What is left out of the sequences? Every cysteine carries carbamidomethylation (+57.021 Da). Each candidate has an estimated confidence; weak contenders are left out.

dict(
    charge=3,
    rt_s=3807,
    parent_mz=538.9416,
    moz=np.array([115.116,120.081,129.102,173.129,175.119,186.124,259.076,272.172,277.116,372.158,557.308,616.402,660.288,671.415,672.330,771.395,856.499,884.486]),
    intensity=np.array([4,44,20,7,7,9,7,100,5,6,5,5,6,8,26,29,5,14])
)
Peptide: DATRLDVLASDADPR
How sure: very high, 99%
Other candidates: none found
PTMs: none | Elemental formula: C66H111N21O26 | Bonds covered: 7 of 14 | Precursor neutral mass: 1613.803 Da
Interpreted peaks: 175.12: y1 | 272.17: y2 | 557.31: b5 | 660.29: y6 | 672.33: b6 | 771.40: b7 | 884.49: b8

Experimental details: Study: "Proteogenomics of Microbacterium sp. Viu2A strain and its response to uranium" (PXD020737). Sample source (organism): Microbacterium sp. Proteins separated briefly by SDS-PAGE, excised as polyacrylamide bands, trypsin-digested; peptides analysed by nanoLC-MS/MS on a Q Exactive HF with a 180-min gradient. Sample details: strain: Viu2A. For digestion, trypsin was used. Mass spectrometer: Q Exactive HF.